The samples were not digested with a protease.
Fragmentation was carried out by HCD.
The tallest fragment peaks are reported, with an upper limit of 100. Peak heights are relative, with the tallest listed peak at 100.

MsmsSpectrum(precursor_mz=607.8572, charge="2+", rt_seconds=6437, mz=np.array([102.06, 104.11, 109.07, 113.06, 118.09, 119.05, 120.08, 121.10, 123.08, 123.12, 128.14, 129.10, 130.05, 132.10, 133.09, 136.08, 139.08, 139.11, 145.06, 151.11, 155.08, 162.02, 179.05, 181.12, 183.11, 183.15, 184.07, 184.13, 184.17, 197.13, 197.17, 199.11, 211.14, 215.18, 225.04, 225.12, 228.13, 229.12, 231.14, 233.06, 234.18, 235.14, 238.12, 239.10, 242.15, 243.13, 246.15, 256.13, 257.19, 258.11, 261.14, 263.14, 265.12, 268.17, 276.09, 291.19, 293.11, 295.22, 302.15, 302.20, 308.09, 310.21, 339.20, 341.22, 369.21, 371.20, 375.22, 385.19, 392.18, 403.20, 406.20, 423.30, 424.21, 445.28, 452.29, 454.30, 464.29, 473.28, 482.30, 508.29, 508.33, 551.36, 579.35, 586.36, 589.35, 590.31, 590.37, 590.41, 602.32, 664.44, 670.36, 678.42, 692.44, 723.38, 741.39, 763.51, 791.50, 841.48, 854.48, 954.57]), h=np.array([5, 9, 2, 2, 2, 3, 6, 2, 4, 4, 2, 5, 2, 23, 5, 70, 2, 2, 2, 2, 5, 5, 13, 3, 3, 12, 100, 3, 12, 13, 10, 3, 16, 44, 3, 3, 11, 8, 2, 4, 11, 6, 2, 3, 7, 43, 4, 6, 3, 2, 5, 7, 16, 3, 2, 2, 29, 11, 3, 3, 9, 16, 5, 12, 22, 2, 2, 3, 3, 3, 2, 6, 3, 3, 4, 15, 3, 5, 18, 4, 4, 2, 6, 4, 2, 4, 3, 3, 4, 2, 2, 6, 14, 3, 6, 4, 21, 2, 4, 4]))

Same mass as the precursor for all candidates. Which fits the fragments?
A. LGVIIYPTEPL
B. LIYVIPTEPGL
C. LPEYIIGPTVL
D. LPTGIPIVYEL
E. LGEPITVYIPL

Answer: D, LPTGIPIVYEL. Series b and y, matched ions: 1 for A, 1 for B, 2 for C, 10 for D and 1 for E.

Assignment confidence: 99%
Ions assigned:
136.08 → immonium Y
243.13 → y2-18
132.10 → y1
369.21 → b4
791.50 → b8
482.30 → b5
310.21 → int PIV
211.14 → b2
454.30 → a5
692.44 → b7
341.22 → a4
183.15 → a2
579.35 → b6
423.30 → int IPIV
256.13 → int PTG
102.06 → immonium E
261.14 → y2
473.28 → int PIVY
602.32 → int PIVYE
954.57 → b9
763.51 → a8
424.21 → y3
268.17 → int GIP
392.18 → int VYE
464.29 → b5-18
664.44 → a7
238.12 → int PTG-18
406.20 → y3-18
551.36 → a6